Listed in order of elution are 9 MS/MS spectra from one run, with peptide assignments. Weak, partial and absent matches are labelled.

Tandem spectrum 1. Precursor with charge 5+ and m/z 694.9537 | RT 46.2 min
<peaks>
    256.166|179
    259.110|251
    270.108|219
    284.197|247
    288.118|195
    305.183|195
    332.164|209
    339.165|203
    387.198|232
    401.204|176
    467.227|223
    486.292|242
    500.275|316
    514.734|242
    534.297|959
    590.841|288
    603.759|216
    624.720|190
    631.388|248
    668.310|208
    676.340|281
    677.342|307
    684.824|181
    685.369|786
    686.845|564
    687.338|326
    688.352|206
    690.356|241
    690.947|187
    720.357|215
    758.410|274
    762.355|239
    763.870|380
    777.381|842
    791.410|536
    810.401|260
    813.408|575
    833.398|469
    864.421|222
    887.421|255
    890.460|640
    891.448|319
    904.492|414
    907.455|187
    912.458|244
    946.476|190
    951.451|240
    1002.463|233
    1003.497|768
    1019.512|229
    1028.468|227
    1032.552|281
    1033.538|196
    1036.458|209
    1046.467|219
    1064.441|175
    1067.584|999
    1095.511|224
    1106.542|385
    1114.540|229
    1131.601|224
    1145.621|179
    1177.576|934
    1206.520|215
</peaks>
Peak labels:
y10 1067.58
y10(2+) 534.30
y22-17(2+) 1177.58
b15(2+) 813.41
b23(3+) 833.40
b14(2+) 763.87
y11(2+) 590.84
b6(2+) 332.16
b19-18(2+) 1036.46
b18(3+) 668.31
p-17(5+) 690.95
b12(2+) 684.82
DSVV internal 401.20
Possible sequences: {"SHTLSHASYLRDSAVM[Oxidation]DDSVVIPSHQVSTLAK with an M+3 precursor": "85%"}
Modifications: oxidation on M16
Elemental formula: C148H239N43O51S
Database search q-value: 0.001
Neutral mass: 3469.732 Da (M+3 peak)
Residues the ladder does not order: S1-H6, A7-D12, S13-A14, M16-D18, S19-V21, S24-K32

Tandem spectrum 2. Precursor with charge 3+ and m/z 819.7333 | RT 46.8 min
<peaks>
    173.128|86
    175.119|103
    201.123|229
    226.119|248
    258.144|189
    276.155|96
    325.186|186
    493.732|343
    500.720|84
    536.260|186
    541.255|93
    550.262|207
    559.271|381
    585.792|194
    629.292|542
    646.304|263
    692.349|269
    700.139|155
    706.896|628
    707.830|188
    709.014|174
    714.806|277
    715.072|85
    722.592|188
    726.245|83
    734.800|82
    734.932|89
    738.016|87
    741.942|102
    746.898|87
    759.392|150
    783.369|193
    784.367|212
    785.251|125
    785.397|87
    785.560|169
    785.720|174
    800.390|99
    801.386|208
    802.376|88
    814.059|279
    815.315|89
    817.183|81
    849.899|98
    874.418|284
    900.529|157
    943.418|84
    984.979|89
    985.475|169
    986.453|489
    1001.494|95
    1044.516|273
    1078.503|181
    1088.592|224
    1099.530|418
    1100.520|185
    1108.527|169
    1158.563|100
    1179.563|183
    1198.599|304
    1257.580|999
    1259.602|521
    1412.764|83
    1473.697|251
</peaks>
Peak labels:
y11 1257.58
y11(2+) 629.29
b10 986.45
b11 1099.53
b10(2+) 493.73
b12 1198.60
b8-17 13C 784.37
b8 13C 801.39
b8-17 783.37
GSL internal 258.14
y1 175.12
b8 800.39
Possible sequences: {"TTDRSPAAEGLVPC[Carbamidomethyl]GSLC[Carbamidomethyl]IAHSR with an M+2 precursor": "60%"}
Neutral mass: 2456.178 Da (M+2 peak)

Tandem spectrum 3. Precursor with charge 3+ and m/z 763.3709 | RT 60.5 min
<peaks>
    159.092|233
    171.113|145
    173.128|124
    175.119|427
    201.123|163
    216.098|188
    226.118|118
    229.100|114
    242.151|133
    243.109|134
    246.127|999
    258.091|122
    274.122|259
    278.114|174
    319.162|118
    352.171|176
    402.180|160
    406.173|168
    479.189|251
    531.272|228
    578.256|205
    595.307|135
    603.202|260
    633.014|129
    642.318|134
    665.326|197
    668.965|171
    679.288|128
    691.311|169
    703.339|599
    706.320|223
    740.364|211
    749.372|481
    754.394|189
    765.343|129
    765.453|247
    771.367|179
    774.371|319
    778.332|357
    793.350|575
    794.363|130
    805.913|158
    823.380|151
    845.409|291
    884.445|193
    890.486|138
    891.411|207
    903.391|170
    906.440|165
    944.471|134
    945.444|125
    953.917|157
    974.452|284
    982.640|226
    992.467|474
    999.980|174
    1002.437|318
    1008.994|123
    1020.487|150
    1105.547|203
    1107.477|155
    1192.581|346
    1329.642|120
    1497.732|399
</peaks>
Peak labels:
y6 703.34
y1 175.12
y7 774.37
y8 845.41
y9 974.45
Imm-W 159.09
b8 771.37
y6(2+) 352.17
b2 171.11
Possible sequences: {"GLQAQDGTVSWAVEAAPQTSDR with an M+1 precursor": "90%"}
Modifications: none
Elemental formula: C96H151N29O36
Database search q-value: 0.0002
Neutral mass: 2287.091 Da (M+1 peak)
Residues the ladder does not order: G1-L2, Q3-T8, V9-V13, P17-D21

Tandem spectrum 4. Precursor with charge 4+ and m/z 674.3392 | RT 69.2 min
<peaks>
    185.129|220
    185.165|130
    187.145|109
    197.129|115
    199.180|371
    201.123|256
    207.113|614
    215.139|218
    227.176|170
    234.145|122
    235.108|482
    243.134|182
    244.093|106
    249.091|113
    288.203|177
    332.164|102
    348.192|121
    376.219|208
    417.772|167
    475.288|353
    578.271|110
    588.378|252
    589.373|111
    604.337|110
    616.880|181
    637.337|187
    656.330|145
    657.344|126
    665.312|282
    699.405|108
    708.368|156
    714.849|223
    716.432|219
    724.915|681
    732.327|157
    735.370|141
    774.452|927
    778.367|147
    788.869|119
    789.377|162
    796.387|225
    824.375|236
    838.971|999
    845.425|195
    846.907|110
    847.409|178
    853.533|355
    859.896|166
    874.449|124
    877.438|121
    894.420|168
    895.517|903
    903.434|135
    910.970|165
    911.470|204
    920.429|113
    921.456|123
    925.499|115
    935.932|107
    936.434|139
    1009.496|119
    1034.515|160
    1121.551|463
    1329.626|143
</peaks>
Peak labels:
y5 475.29
y6 588.38
b14(2+) 824.38
y7 716.43
y4 376.22
b16-18(2+) 894.42
b15(2+) 859.90
b13(2+) 13C 789.38
b12(2+) 732.33
y2 234.15
b13(2+) 788.87
y7-17 699.41
Possible sequences: {"GKFEELM[Oxidation]VC[Carbamidomethyl]SHEIAASTAQLVAASK with an M+1 precursor": "90%"}
Modifications: oxidation on M7 and carbamidomethylation on C9
Elemental formula: C115H189N31O39S2
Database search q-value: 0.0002
Neutral mass: 2693.328 Da (M+1 peak)
Residues the ladder does not order: G1-E12, S16-A18, S24-K25

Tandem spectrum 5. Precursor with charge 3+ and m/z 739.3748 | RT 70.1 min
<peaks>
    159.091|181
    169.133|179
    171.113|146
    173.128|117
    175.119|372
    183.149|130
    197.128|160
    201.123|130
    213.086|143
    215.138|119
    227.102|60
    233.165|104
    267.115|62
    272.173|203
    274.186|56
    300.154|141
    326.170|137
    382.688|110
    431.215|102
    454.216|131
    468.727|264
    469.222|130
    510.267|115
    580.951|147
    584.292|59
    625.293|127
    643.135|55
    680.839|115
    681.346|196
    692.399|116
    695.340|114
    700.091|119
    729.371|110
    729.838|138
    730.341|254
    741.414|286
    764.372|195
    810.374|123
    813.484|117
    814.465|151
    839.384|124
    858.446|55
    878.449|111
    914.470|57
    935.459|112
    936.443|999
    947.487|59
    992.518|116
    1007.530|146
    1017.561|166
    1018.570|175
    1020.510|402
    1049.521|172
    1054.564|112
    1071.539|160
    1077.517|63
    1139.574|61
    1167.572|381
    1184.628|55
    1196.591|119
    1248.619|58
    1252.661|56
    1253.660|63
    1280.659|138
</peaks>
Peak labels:
y8 936.44
b9 1020.51
b10 1167.57
y1 175.12
y8(2+) 468.73
y9 1049.52
b11 1280.66
S[Formyl]PI internal 326.17
b8(2+) 454.22
y5 625.29
y7 839.38
b7 810.37
y10 1196.59
a9 992.52
b12-17(2+) 680.84
y4 510.27
b6 695.34
a11 13C 1253.66
a10 1139.57
b10(2+) 584.29
a11 1252.66
Possible sequences: {"RPTPQDS[Formyl]PIFLPVDDTSFR": "80%", "[Formyl]-RPTPQDSPIFLPVDDTSFR": "10%"}
These differ only in where the modification sits.
Neutral mass: 2215.103 Da

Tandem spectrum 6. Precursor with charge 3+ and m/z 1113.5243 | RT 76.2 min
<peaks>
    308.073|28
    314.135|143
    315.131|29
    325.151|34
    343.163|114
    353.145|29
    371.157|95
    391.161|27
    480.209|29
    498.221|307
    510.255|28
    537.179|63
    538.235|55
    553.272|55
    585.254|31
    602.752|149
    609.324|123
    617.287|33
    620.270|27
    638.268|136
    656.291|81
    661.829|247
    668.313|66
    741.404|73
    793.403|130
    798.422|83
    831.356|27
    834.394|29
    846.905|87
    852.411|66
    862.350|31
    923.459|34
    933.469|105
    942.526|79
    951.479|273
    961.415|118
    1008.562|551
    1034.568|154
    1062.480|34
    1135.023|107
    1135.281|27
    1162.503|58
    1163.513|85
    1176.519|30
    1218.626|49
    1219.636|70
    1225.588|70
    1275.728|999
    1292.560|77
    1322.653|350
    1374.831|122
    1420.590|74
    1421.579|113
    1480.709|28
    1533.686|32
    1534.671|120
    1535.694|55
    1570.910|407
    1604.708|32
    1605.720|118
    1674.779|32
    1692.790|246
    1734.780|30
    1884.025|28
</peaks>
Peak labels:
y12 1322.65
y12(2+) 661.83
y16 1692.79
b8 961.42
y16(2+) 846.91
y11 1225.59
b4 537.18
y16-18 1674.78
b7 862.35
y14 1480.71
b2 308.07
Possible sequences: {"M[Oxidation]C[Carbamidomethyl]TQPDLVNEAVTGLPDGTPPSSEYETLTAK with an M+1 precursor": "90%"}
Modifications: oxidation on M1 and carbamidomethylation on C2
Elemental formula: C141H225N35O54S2
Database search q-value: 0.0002
Neutral mass: 3337.551 Da (M+1 peak)
Residues the ladder does not order: M1-C2, T3-Q4, P5-L7, N9-L15, P16-D17, G18-T19, P21-K31

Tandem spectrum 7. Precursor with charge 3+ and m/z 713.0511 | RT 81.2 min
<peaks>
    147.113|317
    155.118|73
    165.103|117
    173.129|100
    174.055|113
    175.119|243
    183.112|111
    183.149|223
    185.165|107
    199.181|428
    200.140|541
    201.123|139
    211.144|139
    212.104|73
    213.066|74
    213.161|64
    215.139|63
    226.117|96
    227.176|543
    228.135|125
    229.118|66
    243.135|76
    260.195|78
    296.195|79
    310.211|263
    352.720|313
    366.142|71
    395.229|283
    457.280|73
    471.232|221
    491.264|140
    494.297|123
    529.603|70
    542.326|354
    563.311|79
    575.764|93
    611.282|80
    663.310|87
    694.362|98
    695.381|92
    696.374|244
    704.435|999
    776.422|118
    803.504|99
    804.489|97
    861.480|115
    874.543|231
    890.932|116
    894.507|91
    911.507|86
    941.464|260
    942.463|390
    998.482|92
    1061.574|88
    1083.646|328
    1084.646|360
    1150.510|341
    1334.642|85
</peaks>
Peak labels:
y6 704.44
y10-18 1084.65
b9 1150.51
y1 147.11
y6(2+) 352.72
y3 395.23
VPL internal 310.21
y8 874.54
y4 494.30
y7 803.50
b9(2+) 575.76
b11 1334.64
PLVF internal 457.28
b2 366.14
Possible sequences: {"FW[Dioxidation]NQLDKADIAVPLVFTK": "40%"}
Neutral mass: 2136.131 Da

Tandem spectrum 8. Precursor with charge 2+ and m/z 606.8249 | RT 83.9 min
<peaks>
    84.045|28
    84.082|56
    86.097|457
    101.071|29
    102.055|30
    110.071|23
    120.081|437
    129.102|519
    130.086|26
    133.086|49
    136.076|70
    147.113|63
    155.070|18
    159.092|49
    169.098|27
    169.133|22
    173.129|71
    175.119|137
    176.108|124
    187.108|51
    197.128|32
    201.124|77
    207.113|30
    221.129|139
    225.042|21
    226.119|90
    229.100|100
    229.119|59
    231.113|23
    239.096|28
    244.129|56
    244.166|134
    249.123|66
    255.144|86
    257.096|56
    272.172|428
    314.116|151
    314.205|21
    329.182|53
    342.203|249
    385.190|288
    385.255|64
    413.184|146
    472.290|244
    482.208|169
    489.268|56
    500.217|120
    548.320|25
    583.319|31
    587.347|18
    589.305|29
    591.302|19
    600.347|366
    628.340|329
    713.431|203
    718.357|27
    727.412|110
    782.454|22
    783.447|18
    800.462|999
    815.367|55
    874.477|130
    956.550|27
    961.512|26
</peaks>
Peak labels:
y7 800.46
Imm-L/I 86.10
y2 272.17
y5 600.35
a4 385.19
y4 472.29
y6 713.43
b5-18 482.21
b3 314.12
b4 413.18
y1 175.12
b5 500.22
a2 229.10
GVS-18 internal 226.12
y2-17 255.14
SL internal 201.12
SL-28 internal 173.13
y3 385.26
b2 257.10
GVS internal 244.13
SLQ internal 329.18
VS internal 187.11
y5-17 583.32
Imm-Q 101.07
Imm-Q-17 84.05
VS-18 internal 169.10
y9 956.55
y7-18 782.45
Possible sequences: {"C[Pyro-carbamidomethyl]IGVSLQSLPR": "75%"}
Neutral mass: 1211.635 Da

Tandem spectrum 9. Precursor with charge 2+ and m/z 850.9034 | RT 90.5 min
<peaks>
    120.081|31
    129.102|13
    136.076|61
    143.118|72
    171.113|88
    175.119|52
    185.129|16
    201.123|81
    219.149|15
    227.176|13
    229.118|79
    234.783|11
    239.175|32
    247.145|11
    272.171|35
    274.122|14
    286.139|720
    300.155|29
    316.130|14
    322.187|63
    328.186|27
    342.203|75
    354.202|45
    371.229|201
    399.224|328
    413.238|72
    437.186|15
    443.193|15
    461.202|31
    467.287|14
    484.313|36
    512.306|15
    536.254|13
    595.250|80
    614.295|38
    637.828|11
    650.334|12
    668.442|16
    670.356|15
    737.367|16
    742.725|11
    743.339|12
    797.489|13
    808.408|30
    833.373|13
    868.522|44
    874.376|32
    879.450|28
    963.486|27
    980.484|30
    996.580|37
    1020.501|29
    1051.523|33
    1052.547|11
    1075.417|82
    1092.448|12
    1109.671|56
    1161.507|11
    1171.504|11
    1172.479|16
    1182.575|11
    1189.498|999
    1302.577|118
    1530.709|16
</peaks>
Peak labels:
y8 1189.50
b3 286.14
b4 399.22
a4 371.23
y9 1302.58
b2 171.11
y7-17 1075.42
DL-28 internal 201.12
y8(2+) 595.25
DL internal 229.12
DLI internal 342.20
a2 143.12
y2 322.19
Imm-Y 136.08
y1 175.12
y4 614.30
a5 484.31
y6 874.38
Imm-F 120.08
VDL internal 328.19
y8-17 1172.48
y11 1530.71
b5 512.31
PW[Dioxidation] internal 316.13
LI internal 227.18
y5 743.34
y7 1092.45
Possible sequences: {"AVDLIPW[Dioxidation]MEYEFR": "90%"}
Modifications: dioxidation on W7
Elemental formula: C79H113N17O23S
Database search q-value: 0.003
Neutral mass: 1699.792 Da
Residues the ladder does not order: A1-V2, Y10-E11

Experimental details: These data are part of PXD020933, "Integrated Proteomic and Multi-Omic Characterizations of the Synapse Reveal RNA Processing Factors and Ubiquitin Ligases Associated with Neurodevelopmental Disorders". The study's record names Homo sapiens and Mus musculus. Proteolytic enzyme: trypsin. For these measurements the instrument was Q Exactive and fragmentation was done by HCD.